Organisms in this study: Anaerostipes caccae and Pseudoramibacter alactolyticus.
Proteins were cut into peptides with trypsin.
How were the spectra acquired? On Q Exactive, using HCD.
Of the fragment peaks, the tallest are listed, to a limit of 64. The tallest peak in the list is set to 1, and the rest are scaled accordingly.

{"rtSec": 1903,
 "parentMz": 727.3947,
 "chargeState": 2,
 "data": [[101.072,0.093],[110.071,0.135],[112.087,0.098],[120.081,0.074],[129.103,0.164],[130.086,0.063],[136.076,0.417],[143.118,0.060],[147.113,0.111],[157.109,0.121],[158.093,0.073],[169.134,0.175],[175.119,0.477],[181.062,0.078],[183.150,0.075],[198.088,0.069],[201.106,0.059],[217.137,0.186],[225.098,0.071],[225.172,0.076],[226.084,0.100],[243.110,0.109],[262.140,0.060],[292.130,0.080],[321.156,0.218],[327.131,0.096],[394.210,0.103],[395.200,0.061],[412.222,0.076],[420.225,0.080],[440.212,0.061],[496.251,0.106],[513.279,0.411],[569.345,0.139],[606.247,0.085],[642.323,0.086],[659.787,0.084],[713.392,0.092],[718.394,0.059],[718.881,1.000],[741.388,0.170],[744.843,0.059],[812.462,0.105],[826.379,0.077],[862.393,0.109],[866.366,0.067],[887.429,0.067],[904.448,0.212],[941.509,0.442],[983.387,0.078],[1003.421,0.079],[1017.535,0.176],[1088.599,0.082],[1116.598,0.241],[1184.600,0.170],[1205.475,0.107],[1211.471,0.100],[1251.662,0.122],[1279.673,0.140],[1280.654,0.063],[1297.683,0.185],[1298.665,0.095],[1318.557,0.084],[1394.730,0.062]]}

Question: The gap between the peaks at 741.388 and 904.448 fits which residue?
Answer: With a residue mass of 163.063, tyrosine (Y) matches the gap of 163.060.

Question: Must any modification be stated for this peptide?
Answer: No, none.

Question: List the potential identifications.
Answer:
1) RLGADEVYIVYR: high, 99%

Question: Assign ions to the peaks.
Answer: 175.119 y1, 713.392 y5, 812.462 y6, 941.509 y7, 1184.600 y10, 1297.683 y11, 513.279 b5, 642.323 b6, 741.388 b7, 904.448 b8, 1017.535 b9, 1116.598 b10, 1279.673 b11, 157.109 y1-H2O, 158.093 y1-NH3, 321.156 y2-NH3, 420.225 y3-NH3, 1280.654 y11-NH3, 496.251 b5-NH3, 887.429 b8-NH3, 718.394 parent-H2O++, 718.881 parent-NH3++, 112.087 imm R-NH3, 136.076 imm Y

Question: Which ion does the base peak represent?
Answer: The identity of the m/z 718.881 peak is parent-NH3++: the whole peptide after loss of ammonia.

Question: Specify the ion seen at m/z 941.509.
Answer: That peak, m/z 941.509, is y7: the last 7 residues (EVYIVYR), charge 1+.

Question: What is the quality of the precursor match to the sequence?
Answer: We calculate m/z 727.3935, so the error is +1.6 ppm.